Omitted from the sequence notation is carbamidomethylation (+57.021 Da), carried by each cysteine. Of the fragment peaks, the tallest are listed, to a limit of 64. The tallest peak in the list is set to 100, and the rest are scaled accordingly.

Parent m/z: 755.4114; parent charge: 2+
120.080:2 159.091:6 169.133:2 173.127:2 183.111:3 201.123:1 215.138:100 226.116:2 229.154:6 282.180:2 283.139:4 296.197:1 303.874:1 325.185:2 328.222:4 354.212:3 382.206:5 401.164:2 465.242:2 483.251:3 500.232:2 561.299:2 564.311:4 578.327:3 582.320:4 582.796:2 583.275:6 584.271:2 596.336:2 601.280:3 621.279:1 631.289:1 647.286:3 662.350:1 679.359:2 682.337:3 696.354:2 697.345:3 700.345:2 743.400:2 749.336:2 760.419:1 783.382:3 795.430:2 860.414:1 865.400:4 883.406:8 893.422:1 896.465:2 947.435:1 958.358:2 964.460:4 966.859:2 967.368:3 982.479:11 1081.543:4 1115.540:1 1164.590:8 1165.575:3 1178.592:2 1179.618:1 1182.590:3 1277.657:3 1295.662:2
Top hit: GPQVTVDGEVVTLPV
Match confidence: secure, 99%
Other contenders: none in contention
Elemental formula: C67H112N16O23
Calculated mass: 1508.8086 Da
Error: -0.2 ppm
Intensity explained: 70%
Neutral mass: 1508.808 Da
Termini: one end was not made by the enzyme
Residues the ladder does not order: G1-Q3, G8-E9, P14-V15
What each peak is: 215.14 y_2; 328.22 y_3; 283.14 b_3; 382.21 b_4; 483.25 b_5; 582.32 b_6; 697.35 b_7; 883.41 b_9; 982.48 b_10; 1081.54 b_11; 1182.59 b_12; 1295.66 b_13; 465.24 b_5-H2O; 564.31 b_6-H2O; 865.40 b_9-H2O; 964.46 b_10-H2O; 1164.59 b_12-H2O; 1165.58 b_12-NH3; 1277.66 b_13-H2O; 354.21 a_4; 173.13 int. VT-CO; 183.11 int. VT-H2O; 201.12 int. VT; 226.12 int. PQ; 325.19 int. PQV; 401.16 int. VDGE

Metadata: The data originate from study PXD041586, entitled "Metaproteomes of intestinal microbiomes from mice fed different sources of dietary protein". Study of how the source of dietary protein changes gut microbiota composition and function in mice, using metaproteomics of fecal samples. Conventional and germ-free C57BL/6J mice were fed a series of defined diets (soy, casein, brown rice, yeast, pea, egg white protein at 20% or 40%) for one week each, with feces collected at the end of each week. Sample details: strain: C57BL/6J; material: feces; treatment: 20% casein protein diet. Proteins were cut into peptides with trypsin. For these measurements the instrument was Q Exactive HF and fragmentation was done by HCD.